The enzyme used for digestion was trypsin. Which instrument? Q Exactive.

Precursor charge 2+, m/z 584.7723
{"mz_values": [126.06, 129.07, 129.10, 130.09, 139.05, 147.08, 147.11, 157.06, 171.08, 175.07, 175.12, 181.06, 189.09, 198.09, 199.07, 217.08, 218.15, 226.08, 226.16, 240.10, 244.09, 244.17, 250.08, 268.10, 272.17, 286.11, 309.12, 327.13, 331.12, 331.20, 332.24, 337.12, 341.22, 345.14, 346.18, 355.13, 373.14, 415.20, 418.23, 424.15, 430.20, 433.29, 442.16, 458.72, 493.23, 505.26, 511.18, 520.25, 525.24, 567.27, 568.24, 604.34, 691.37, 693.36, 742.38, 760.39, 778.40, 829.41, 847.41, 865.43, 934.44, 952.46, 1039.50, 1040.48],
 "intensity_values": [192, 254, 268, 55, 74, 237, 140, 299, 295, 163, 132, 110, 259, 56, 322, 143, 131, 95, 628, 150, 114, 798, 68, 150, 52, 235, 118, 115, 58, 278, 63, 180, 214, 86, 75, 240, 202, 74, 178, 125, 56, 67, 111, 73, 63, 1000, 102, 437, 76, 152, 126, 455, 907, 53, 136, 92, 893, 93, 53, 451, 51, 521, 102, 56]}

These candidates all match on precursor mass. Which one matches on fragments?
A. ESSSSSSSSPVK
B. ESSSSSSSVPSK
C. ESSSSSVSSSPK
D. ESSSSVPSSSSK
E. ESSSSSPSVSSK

C, which is ESSSSSVSSSPK.

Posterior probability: 99%
Assigned peaks: 129.10 y1-H2O, 130.09 y1-NH3, 147.08 internal-SS-CO, 147.11 y1, 157.06 internal-SS-H2O, 175.07 internal-SS, 189.09 a2, 199.07 b2-H2O, 217.08 b2, 226.16 y2-H2O, 244.17 y2, 286.11 b3-H2O, 331.20 y3, 346.18 y7(2+), 373.14 b4-H2O, 418.23 y4, 505.26 y5, 520.25 y11(2+), 604.34 y6, 691.37 y7, 760.39 y8-H2O, 778.40 y8, 847.41 y9-H2O, 865.43 y9, 934.44 y10-H2O, 952.46 y10, 1039.50 y11